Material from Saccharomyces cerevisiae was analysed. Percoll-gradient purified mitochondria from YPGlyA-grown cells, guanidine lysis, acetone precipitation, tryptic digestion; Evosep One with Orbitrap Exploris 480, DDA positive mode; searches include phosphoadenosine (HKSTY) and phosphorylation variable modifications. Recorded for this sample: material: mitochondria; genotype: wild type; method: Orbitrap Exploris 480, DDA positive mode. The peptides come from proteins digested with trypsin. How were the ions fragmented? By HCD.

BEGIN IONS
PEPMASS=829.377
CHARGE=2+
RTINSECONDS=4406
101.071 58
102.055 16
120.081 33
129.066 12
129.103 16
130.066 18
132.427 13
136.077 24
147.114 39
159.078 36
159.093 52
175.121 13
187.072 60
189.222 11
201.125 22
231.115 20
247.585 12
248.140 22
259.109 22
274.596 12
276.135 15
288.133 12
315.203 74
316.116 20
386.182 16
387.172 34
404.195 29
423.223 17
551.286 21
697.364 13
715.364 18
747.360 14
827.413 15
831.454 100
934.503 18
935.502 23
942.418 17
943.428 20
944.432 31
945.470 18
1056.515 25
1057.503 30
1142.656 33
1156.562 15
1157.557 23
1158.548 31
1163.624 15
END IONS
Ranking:
  GEEWTIDFEQFEK | 99%
Mods: none
Chemical formula: C76H104N16O26
Theoretical neutral mass: 1656.7308 Da
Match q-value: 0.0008
From protein: Probable kynurenine--oxoglutarate transaminase BNA3 (BNA3, P47039)
Organism: Saccharomyces cerevisiae
Observed mass: 1656.739 Da
Interpreted peaks:
imm. Q	101.071
imm. E	102.055
imm. F	120.081
y1-H2O	129.103
y1	147.114
a2	159.078
imm. W	159.093
b2	187.072
b3	316.116
y3	423.223
y4	551.286
y7	942.418
y7 isotope	943.428
y9	1156.562